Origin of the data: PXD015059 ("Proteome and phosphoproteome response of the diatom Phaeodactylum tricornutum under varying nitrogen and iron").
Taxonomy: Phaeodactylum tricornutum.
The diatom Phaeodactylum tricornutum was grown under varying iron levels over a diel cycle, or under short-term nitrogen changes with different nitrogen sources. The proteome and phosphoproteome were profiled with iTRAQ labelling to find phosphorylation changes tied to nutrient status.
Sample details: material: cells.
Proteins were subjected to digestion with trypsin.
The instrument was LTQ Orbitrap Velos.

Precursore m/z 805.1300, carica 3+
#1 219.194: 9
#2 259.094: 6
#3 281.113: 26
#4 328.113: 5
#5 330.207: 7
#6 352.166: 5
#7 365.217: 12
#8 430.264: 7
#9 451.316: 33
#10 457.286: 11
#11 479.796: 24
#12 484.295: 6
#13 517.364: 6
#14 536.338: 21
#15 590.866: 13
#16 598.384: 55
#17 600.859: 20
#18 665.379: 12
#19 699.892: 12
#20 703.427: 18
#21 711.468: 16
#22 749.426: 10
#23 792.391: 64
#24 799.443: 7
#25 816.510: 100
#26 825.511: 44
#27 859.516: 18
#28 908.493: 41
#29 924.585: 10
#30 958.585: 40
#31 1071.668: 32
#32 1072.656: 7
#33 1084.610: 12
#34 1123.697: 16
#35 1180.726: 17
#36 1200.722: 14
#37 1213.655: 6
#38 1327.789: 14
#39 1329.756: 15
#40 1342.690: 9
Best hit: [iTRAQ8plex]-LVDLNVIEQ[Deamidated]C[Carbamidomethyl]VNLFK[iTRAQ8plex] - very high, 99%
PTMs: an iTRAQ 8-plex tag on the N-terminus, deamidation on Q9, carbamidomethylation on C10 and an iTRAQ 8-plex tag on K15 | Matched intensity: 38% | Bonds covered: 11 of 14 | Organism: Phaeodactylum tricornutum | Residues the ladder does not order: L1-V2, D3-N5
Fragment annotation:
y2 598.384
y4 825.511
b6 958.585
y1 451.316
b7 1071.668
b5 859.516
y3 711.468
b9 1329.756
y6 1084.610
y5 924.585
y8 1342.690
p-NH3+++ 799.443
y7 1213.655
b2 517.364